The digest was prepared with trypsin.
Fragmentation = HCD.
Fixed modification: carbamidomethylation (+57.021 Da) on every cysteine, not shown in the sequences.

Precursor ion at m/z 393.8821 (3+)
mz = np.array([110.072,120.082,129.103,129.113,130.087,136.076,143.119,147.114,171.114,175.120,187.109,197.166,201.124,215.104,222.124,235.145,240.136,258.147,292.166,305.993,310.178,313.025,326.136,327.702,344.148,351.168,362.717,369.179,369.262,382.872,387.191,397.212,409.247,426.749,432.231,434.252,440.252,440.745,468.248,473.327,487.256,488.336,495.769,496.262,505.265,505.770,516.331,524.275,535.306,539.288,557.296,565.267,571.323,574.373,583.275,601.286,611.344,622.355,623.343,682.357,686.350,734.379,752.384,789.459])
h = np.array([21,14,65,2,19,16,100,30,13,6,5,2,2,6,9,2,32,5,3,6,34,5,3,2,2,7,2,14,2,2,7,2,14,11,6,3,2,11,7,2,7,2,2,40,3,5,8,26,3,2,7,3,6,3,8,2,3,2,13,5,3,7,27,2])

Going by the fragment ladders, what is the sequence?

Neutral precursor mass: 1178.624 Da, from m/z 393.8821 at charge 3+.

y series, reading in from the C-terminus, initial value water plus a proton (19.018):
y1 147.114: +128.096 = K
y2 310.178: +163.064 = Y
y3 409.247: +99.069 = V
y4 524.275: +115.028 = perhaps D
y5 623.343: +99.068 = V
y6 752.384: +129.041 = E
What is left from the last y ion to MH+: 427.25 = an unassigned stretch

Take a proton (1.007) as the start and read the b series from the N-terminus:
b2 171.114: +170.107 = a gap consistent with A + V, or G + L/I
b 557.296: +386.182 = an unassigned stretch

Across the two ladders, b 171.114 to the complement of y 752.384: 257.14 = a gap consistent with E + K, or R + T

Combined: {170.107}{257.14}EV{115.028}VYK. These steps give only the mass of each gap.

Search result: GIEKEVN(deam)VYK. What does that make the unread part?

The gap of 170.107 is GI, calculated 170.106.
The gap of 257.14 is EK, calculated 257.138.
The gap of 115.028 is N(deam), calculated 115.027.
Its calculated mass is 1178.618 Da, and the precursor gives 1178.624.

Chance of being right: 99%
What each peak is: 129.10 [y1-H2O]; 130.09 [y1-NH3]; 136.08 [imm(Y)]; 143.12 [a2]; 147.11 [y1]; 171.11 [b2]; 187.11 [internal VN(deam)-CO]; 215.10 [internal VN(deam)]; 240.14 [internal EK-H2O]; 258.15 [internal EK]; 292.17 [y2-H2O]; 310.18 [y2]; 326.14 [internal EVN(deam)-H2O]; 344.15 [internal EVN(deam)]; 369.18 [internal EKE-H2O]; 387.19 [internal EKE]; 409.25 [y3]; 432.23 [y7-NH3++]; 440.75 [y7++]; 496.26 [y8-H2O++]; 505.27 [y8++]; 524.28 [y4]; 539.29 [b5-H2O]; 557.30 [b5]; 623.34 [y5]; 734.38 [y6-H2O]; 752.38 [y6]